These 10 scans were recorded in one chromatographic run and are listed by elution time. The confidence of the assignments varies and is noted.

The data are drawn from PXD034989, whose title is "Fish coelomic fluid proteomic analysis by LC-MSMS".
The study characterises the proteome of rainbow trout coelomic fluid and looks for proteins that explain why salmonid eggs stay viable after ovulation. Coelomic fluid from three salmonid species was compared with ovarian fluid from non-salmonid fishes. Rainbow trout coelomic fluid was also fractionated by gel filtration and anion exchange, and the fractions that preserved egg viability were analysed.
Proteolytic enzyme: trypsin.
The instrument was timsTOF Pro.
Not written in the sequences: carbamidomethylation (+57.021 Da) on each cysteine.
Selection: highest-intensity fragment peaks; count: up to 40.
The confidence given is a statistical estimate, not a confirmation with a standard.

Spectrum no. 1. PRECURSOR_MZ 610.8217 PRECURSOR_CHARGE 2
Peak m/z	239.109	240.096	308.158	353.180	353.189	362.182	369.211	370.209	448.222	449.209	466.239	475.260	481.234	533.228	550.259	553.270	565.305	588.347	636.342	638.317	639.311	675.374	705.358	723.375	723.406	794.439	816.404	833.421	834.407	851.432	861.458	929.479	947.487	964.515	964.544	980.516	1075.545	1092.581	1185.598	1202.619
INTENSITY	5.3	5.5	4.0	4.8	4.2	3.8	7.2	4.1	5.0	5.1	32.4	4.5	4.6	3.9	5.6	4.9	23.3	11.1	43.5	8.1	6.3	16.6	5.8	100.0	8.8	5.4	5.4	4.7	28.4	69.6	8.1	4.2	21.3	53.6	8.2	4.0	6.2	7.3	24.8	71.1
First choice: QQLQSAVSGFR
Probability: 99%
Molecular formula: C52H85N17O17 | Matched intensity: 68% | Cleavages seen: 7 of 10 | Residues the ladder does not order: S8-R11
Interpreted peaks: b2-NH3 (240.096), b3-NH3 (353.180), y7-H2O++ (353.189), y3-NH3 (362.182), b3 (370.209), y4-NH3 (449.209), y4 (466.239), b4-NH3 (481.234), y5 (565.305), y6 (636.342), b6-H2O (638.317), b6-NH3 (639.311), y7-H2O (705.358), y7 (723.375), y8-H2O (833.421), y8-NH3 (834.407), y8 (851.432), y9-NH3 (947.487), y9 (964.515), y10-NH3 (1075.545), y10 (1092.581)

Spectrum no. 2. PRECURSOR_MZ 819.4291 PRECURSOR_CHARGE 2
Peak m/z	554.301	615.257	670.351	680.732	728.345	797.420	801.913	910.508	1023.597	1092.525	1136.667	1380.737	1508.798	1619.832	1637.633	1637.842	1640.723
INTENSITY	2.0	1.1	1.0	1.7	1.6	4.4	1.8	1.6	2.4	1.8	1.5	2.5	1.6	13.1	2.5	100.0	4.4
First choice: EQEDILLKDHLER
Probability: 90%
Molecular formula: C70H116N20O25 | Matched intensity: 82% | Cleavages seen: 7 of 12 | Residues the ladder does not order: E3-D4, K8-D9, H10-R13
Interpreted peaks: y4 (554.301), b5 (615.257), b6 (728.345), y6 (797.420), y7 (910.508), y8 (1023.597), y9 (1136.667), y11 (1380.737), y12 (1508.798), prec (1637.842)

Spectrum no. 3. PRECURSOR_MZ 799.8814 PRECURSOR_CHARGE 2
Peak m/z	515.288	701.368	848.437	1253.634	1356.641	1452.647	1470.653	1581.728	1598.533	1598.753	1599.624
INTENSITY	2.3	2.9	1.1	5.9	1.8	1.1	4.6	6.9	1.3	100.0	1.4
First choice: KDDGSFTFWPDRK
Probability: 90%
Molecular formula: C73H103N19O22 | Matched intensity: 87% | Cleavages seen: 5 of 12 | Residues the ladder does not order: D2-T7, P10-R12
Interpreted peaks: y4 (515.288), y5 (701.368), y6 (848.437), b12 (1452.647), y12 (1470.653), prec (1598.753)

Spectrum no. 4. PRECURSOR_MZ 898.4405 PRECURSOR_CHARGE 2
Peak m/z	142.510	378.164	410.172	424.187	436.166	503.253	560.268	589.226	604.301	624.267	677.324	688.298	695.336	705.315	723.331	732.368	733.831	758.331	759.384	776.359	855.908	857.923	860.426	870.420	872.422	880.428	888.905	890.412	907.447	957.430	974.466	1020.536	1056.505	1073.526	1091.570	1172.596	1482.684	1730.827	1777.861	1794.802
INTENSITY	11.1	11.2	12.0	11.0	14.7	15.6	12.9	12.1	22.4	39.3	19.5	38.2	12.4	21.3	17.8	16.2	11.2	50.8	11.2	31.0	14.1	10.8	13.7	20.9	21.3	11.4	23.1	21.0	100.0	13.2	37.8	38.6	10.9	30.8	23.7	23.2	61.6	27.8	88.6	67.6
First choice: DVVYM(ox)VVNQQTEQAR
Probability: 90%
Molecular formula: C75H122N22O27S | Matched intensity: 34% | Cleavages seen: 8 of 14 | Residues the ladder does not order: D1-V3, Y4-M5, E12-R15
Interpreted peaks: internal VYM(ox) (410.172), y4 (503.253), b5-CH4SO (560.268), y5 (604.301), b5 (624.267), a6 (695.336), b6-H2O (705.315), b6 (723.331), y6 (732.368), y7 (860.426), y8-NH3 (957.430), y8 (974.466), y9-NH3 (1056.505), y9 (1073.526), y10 (1172.596), y12 (1482.684)
Probably mixed in: QASATM(ox)VALPYTTPSNK, 2+, precursor 898.45. Ions: b8 (776.359), y8 (907.447), y9 (1020.536), y10 (1091.570)

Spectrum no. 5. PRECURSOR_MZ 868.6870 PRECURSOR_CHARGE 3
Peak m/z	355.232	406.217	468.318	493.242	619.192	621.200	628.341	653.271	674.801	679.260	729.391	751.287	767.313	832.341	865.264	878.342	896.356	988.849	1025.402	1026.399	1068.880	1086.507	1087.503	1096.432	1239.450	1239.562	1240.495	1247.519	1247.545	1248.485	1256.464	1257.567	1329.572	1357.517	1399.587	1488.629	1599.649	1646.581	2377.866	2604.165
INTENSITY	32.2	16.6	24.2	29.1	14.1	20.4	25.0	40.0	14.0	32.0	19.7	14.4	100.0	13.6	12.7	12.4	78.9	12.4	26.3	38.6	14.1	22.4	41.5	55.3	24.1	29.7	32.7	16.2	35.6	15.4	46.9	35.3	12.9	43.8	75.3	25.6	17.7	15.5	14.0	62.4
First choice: LLQLCTNDECTCAEENCSMQK
Probability: 99%
Molecular formula: C100H166N30O41S5 | Matched intensity: 60% | Cleavages seen: 15 of 20 | Residues the ladder does not order: N7-D8, S18-K21
Interpreted peaks: b3 (355.232), b4 (468.318), y4 (493.242), b5 (628.341), y5 (653.271), y11++ (679.260), b6 (729.391), y6 (767.313), y7-H2O (878.342), y7 (896.356), y16++ (988.849), y8 (1025.402), y17++ (1068.880), b9 (1087.503), y9 (1096.432), y10-NH3 (1239.450), b10 (1247.545), y10 (1256.464), y11 (1357.517), y13 (1646.581), y19 (2377.866)

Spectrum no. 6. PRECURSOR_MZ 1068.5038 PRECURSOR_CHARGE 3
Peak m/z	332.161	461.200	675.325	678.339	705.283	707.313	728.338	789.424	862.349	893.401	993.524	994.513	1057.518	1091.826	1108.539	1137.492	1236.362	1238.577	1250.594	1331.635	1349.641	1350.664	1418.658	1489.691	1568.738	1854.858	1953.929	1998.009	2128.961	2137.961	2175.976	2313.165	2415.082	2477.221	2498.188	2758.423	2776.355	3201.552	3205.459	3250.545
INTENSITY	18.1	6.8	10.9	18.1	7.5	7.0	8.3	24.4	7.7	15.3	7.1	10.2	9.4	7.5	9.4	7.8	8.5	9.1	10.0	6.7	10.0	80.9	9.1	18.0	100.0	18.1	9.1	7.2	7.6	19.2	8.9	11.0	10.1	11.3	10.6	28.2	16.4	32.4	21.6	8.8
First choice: AMMEGSVSSGSLLVSAQPYAEDGFLPVSMSR
Probability: 90%
Molecular formula: C137H219N35O47S3 | Matched intensity: 44% | Cleavages seen: 8 of 30 | Residues the ladder does not order: A1-V7, S8-L12, S15-Q17, P18-E21, G23-F24, L25-R31
Interpreted peaks: internal PYA (332.161), internal PYAE (461.200), y7 (789.424), b9-H2O (862.349), y9 (993.524), y10 (1108.539), b12 (1137.492), b13 (1250.594), b14-H2O (1331.635), b14 (1349.641), b15-H2O (1418.658), b16-H2O (1489.691), y14 (1568.738), y17 (1854.858), y18 (1953.929), b24 (2415.082), y24 (2498.188)

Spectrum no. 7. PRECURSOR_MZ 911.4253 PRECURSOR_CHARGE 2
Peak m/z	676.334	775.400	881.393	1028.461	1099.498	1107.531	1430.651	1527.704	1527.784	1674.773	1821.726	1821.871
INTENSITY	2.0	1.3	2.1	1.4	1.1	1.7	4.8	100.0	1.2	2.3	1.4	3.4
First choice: FFPPSFAFTEFDVDR
Probability: 90%
Molecular formula: C89H116N18O24 | Matched intensity: 91% | Cleavages seen: 6 of 14 | Residues the ladder does not order: P4-F6, T9-R15
Interpreted peaks: y7 (881.393), y8 (1028.461), y9 (1099.498), y12 (1430.651), y13 (1527.704), y14 (1674.773)

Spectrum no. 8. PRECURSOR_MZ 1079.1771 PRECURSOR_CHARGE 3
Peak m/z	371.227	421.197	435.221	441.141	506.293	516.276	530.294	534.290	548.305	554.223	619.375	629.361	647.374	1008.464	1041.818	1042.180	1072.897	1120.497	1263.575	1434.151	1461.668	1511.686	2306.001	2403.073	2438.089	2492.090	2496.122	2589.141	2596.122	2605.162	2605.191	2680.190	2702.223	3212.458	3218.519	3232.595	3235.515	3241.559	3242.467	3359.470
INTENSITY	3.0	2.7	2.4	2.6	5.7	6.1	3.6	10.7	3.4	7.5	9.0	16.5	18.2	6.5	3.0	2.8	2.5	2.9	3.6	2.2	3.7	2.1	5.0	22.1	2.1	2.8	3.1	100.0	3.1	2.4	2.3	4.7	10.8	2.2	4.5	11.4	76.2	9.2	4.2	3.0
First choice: ITVGYIPSVGMAYYAEFALVETHCPM(ox)GSR
Probability: 35%
Could also be: ITVGYIPSVGM(ox)AYYAEFALVETHCPMGSR (25%); other (40%)
Interpreted peaks, taking the likeliest candidate: b4 (371.227), a5 (506.293), b5-H2O (516.276), b5 (534.290), a6 (619.375), b6-H2O (629.361), b6 (647.374), y26++ (1461.668), y20 (2306.001), y22 (2492.090), y23 (2589.141), y24 (2702.223), prec (3235.515)

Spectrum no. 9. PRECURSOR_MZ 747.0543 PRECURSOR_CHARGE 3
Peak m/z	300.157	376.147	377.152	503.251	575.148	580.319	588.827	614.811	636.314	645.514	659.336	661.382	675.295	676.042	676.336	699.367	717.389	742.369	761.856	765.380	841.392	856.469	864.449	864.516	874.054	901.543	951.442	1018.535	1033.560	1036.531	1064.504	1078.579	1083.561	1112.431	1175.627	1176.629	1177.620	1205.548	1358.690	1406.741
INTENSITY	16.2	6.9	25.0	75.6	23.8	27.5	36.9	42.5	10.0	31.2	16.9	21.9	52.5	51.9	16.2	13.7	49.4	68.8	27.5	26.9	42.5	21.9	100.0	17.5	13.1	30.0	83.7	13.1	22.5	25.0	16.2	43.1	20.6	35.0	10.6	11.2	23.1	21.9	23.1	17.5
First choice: YLPDYLADIPTIFTLSPSGR
Probability: 90%
Molecular formula: C105H159N23O31 | Matched intensity: 43% | Cleavages seen: 7 of 19 | Residues the ladder does not order: Y1-L6, A7-D8, T11-I12, T14-L15, S16-R20
Interpreted peaks: y6-NH3++ (300.157), internal PDY (376.147), y5 (503.251), internal PDYLAD (675.295), y7-H2O (699.367), y7 (717.389), b6 (765.380), y8 (864.449), b8 (951.442), a9 (1036.531), b9 (1064.504), y10 (1078.579), y11 (1175.627), y11 iso1 (1176.629)

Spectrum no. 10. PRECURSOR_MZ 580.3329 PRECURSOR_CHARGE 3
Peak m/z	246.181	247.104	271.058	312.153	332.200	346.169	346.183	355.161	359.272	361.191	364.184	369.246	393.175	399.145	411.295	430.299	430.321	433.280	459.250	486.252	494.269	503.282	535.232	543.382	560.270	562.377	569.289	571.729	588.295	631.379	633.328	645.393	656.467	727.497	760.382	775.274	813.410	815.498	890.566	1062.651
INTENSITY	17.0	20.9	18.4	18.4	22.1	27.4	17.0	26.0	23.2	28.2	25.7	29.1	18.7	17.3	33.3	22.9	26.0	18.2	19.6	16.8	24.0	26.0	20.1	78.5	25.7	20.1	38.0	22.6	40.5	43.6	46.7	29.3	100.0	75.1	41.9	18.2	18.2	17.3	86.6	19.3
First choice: VYTLEATAYALLALVK
Probability: 99%
Molecular formula: C83H135N17O23 | Matched intensity: 48% | Cleavages seen: 8 of 15 | Residues the ladder does not order: V1-T3, L4-A6, T7-A8, A13-L14, V15-K16
Interpreted peaks: y2 (246.181), b3-H2O (346.169), b3 (364.184), internal ALLA (369.246), internal LLAL (411.295), y4 (430.299), y5 (543.382), b5-H2O (588.295), y6 (656.467), y7 (727.497), b7-H2O (760.382), y8 (890.566), y10 (1062.651)